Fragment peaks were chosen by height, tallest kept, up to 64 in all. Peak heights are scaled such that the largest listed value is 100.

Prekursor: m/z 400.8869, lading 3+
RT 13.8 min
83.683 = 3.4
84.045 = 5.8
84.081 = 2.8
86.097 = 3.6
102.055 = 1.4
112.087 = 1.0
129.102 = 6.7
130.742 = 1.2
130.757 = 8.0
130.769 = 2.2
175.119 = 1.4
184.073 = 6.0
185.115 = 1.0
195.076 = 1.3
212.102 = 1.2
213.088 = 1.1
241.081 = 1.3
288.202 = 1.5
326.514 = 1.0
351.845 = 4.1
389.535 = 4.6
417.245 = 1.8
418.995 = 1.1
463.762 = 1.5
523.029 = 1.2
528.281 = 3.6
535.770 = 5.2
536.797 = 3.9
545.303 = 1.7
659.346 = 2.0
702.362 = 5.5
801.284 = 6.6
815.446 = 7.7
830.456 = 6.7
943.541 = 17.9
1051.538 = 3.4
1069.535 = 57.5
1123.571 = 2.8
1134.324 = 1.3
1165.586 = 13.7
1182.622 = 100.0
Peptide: QEKRNQERL
Confidence in the match: 99%
Other possibilities: n/a
Mods: none | Error: +1.5 ppm | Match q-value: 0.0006 | Organism: Homo sapiens | Residues whose order the peaks leave open: R8-L9
Assigned peaks:
  288.202 y2
  417.245 y3
  545.303 y4
  659.346 y5
  815.446 y6
  943.541 y7
  536.797 y8^2
  528.281 y4-NH3
  463.762 y7-NH3^2
  241.081 b2-NH3
  1051.538 b8-H2O
  84.045 Imm-E-H2O
  84.081 Imm-K-NH3
  86.097 Imm-L/I
  102.055 Imm-E
  112.087 Imm-R-NH3

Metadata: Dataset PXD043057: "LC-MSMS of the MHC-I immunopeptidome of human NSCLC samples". The sample material stems from Homo sapiens. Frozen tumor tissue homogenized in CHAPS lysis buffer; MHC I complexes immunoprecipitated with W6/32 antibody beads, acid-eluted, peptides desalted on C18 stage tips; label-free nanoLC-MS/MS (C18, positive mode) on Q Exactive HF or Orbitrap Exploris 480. Was there a digestion step? No, the peptides were measured without protease treatment.